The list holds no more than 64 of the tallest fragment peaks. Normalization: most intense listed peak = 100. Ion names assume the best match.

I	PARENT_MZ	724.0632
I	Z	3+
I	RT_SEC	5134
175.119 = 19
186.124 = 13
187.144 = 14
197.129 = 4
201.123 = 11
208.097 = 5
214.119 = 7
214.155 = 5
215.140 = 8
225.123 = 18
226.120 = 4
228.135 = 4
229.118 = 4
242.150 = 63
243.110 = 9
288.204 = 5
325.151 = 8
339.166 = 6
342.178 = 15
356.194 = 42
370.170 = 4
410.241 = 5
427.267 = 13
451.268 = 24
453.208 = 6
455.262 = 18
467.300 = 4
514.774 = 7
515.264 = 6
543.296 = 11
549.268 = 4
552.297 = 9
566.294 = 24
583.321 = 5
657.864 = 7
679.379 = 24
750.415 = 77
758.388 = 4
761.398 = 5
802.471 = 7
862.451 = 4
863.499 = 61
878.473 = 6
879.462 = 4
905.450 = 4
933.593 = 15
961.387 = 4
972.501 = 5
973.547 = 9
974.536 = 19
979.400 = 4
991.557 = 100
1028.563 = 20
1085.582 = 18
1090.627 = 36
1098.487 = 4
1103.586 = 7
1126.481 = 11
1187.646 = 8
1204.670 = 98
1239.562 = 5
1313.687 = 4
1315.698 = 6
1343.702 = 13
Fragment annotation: 802.471 y7, 543.296 y9++ +PE(cam), 1313.687 y11 +DI, 878.473 y15++, 215.140 b2 +TI, 972.501 b9, 1085.582 b10 +I, 197.129 b2-H2O, 187.144 a2
Putative IDs:
  TILSNQTVDIPE(cam)NVDITLK	outside chance, 35%

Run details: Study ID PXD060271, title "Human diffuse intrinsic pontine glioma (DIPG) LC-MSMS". The sample was obtained from Homo sapiens. The sample: material: cells; extract: anti-Flag immunoprecipitation. Proteolysis was carried out with trypsin. The mass spectrometer used was Q Exactive HF, with HCD as the fragmentation method.